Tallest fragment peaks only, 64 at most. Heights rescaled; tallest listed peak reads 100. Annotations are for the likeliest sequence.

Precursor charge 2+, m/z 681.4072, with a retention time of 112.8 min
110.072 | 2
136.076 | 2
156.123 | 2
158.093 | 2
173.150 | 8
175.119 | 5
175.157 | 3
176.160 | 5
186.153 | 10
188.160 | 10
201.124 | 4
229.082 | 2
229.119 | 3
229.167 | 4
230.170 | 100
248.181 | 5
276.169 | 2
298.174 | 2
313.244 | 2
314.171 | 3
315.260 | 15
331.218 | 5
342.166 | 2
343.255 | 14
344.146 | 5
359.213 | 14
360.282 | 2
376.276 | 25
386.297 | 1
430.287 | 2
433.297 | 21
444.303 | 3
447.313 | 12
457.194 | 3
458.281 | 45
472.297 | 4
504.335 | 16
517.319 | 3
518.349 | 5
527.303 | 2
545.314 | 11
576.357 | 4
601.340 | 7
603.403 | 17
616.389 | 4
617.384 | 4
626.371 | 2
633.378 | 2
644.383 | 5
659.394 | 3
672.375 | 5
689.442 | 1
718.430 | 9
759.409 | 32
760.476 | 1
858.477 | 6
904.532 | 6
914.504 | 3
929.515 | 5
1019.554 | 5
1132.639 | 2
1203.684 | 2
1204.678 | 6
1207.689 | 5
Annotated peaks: 376.276: y1 +K[TMT6plex] | 433.297: y2 +G | 504.335: y3 +A | 603.403: y4 +V | 718.430: y5 +D | 904.532: y7 +SV | 1019.554: y8 +D | 343.255: b1 +[TMT6plex]-L | 458.281: b2 +D | 545.314: b3 +S | 644.383: b4 +V | 759.409: b5 +D | 858.477: b6 +V | 929.515: b7 +A | 527.303: b3-H2O | 626.371: b4-H2O | 315.260: a1 | 430.287: a2 | 517.319: a3 | 616.389: a4 | 314.171: int(VDV) | 230.170: whole tag
First choice: [TMT6plex]-LDSVDVAGK[TMT6plex] (very strong, 99%)
Modifications: a TMT 6/10/11-plex tag on the N-terminus and a TMT 6/10/11-plex tag on K9 | Formula: C54[13C]8H106N12[15N]2O19 | Precursor mass error: +2.3 ppm | Share of listed intensity explained: 67% | Cleavages seen: 8 of 8 | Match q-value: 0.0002

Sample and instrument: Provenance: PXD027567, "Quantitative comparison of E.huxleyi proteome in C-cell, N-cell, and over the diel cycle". Sample source (organism): Emiliania huxleyi. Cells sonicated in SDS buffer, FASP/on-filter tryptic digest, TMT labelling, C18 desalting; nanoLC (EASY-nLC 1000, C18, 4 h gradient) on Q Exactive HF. Proteins were subjected to digestion with trypsin. Fragmentation was carried out by HCD, with Q Exactive HF as the instrument.